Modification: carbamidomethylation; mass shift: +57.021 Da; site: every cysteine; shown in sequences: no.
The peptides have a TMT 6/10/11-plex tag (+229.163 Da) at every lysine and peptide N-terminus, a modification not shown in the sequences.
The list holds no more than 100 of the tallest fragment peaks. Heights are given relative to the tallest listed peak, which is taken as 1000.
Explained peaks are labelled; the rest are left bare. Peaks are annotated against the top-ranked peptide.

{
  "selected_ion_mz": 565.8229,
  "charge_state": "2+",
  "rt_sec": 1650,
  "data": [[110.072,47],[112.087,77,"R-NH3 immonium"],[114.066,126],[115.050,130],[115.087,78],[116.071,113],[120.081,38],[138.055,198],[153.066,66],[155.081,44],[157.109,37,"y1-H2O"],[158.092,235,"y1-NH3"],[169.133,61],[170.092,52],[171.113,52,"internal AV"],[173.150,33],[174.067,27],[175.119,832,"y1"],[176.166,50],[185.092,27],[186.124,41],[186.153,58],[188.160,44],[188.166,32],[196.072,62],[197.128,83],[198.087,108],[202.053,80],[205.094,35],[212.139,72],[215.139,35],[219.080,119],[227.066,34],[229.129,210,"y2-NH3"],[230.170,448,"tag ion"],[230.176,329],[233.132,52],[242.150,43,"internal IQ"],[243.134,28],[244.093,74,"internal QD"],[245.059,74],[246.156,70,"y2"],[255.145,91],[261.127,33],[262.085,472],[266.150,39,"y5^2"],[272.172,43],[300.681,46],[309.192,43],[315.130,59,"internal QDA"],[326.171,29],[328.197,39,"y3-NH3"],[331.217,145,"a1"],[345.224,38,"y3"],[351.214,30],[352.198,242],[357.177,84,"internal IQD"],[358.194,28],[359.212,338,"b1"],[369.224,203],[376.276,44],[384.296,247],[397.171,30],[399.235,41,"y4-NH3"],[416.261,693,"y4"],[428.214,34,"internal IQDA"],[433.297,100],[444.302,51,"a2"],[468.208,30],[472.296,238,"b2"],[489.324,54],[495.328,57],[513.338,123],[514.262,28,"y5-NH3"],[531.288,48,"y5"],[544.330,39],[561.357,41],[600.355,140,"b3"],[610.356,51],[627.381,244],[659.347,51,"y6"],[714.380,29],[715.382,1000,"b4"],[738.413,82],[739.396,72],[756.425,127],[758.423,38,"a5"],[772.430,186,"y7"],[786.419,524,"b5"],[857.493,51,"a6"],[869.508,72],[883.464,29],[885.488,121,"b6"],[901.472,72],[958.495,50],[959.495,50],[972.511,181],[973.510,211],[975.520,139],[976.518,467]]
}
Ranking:
  EIQDAVAR [99%]
Modifications: only the fixed ones
Monoisotopic mass: 1129.6294 Da
Mass error: +1.6 ppm
Share of listed intensity explained: 49%
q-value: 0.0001
Protein: Antigen peptide transporter 2 (TAP2, Q03519)
Protein positions: 320-327
Measured neutral mass: 1129.631 Da
Order not fixed by the main ion series: none

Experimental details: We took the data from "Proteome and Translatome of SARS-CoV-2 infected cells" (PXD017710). The sample derives from Homo sapiens. The sample: run type: fraction series; material: cells; fraction: 1. enzyme=trypsin. Instrument: Q Exactive HF; fragmentation: HCD.